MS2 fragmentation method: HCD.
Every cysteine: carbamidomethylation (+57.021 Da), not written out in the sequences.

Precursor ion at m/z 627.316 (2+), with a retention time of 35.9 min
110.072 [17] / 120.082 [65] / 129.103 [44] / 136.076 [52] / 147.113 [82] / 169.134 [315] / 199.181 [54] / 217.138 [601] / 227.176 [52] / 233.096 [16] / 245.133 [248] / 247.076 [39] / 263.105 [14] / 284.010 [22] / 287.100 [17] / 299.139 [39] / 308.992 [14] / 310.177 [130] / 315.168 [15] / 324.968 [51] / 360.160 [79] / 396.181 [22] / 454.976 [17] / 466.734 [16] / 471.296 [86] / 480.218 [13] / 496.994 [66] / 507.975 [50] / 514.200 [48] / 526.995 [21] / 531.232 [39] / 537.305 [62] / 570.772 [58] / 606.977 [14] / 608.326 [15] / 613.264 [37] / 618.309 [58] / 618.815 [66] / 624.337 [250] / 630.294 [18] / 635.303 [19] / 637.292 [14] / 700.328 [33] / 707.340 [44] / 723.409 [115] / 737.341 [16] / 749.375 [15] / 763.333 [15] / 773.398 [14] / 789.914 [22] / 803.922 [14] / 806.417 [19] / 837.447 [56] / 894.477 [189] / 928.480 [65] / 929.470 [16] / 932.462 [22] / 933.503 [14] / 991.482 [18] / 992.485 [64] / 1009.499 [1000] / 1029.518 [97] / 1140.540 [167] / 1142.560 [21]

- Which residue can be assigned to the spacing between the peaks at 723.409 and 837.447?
  The difference is 114.038, which corresponds to asparagine (N), residue mass 114.043.

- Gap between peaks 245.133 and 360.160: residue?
  Gap of 115.027 observed, consistent with residue mass 115.027 for aspartate (D).

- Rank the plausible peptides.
  LMDGNVSNIYK - 0.99

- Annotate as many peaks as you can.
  {"y1-18": 129.103, "immonium Y": 136.076, "y1": 147.113, "a2": 217.138, "b2": 245.133, "int. MD": 247.076, "int. DGN": 287.100, "y2": 310.177, "int. SNI": 315.168, "b3": 360.160, "b5-17": 514.200, "y4": 537.305, "y10^2": 570.772, "b6-17": 613.264, "p-18^2": 618.309, "p-18^2 13C": 618.815, "y5": 624.337, "b6": 630.294, "y6": 723.409, "y7": 837.447, "y8": 894.477, "y9-18": 991.482, "y9": 1009.499, "y10": 1140.540}